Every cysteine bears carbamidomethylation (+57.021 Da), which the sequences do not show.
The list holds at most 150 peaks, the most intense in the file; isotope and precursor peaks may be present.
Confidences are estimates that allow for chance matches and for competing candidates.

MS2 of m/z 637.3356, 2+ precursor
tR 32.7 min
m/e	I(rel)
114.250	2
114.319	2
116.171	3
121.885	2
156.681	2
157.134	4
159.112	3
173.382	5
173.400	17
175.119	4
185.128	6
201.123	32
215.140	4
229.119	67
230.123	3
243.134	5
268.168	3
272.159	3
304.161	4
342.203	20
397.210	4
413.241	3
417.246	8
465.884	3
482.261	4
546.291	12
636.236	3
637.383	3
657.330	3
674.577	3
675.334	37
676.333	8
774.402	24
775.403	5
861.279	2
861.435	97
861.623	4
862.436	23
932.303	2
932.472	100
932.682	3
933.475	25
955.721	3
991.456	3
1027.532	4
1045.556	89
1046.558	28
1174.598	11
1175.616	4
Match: VELASVEELER
Confidence: confident
Close rivals: none in contention
Mods: none | Chemical formula: C54H92N14O21 | Calculated mass: 1272.6561 Da | Explained intensity: 88% | Bond coverage: 10 of 10 | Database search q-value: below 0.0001 | Protein match: UDP-N-acetylenolpyruvoylglucosamine reductase (murB, A0A0D8FWK6) | Species: Ferrimicrobium acidiphilum | Termini: one end was not made by the enzyme
Fragment matches:
m/z 157.134: internal LA-CO
m/z 175.119: y_1
m/z 185.128: internal LA
m/z 201.123: a_2
m/z 215.140: internal EL-CO
m/z 229.119: b_2
m/z 230.123: b_2 iso1
m/z 243.134: internal EL
m/z 272.159: internal LAS
m/z 304.161: y_2
m/z 342.203: b_3
m/z 413.241: b_4
m/z 417.246: y_3
m/z 482.261: b_5-H2O
m/z 546.291: y_4
m/z 675.334: y_5
m/z 676.333: y_5 iso1
m/z 774.402: y_6
m/z 775.403: y_6 iso1
m/z 861.435: y_7
m/z 862.436: y_7 iso1
m/z 932.472: y_8
m/z 933.475: y_8 iso1
m/z 1045.556: y_9
m/z 1046.558: y_9 iso1
m/z 1174.598: y_10

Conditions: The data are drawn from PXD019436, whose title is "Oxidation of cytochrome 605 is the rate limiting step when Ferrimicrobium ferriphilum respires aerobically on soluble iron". Material from Ferrimicrobium acidiphilum DSM 19497 was analysed. Experimental condition: run type: fraction series; strain: DSM 19497; material: cells; fraction: basic reverse phase fraction 04. Digestion: trypsin. MS/MS on Orbitrap Fusion, fragmentation by HCD.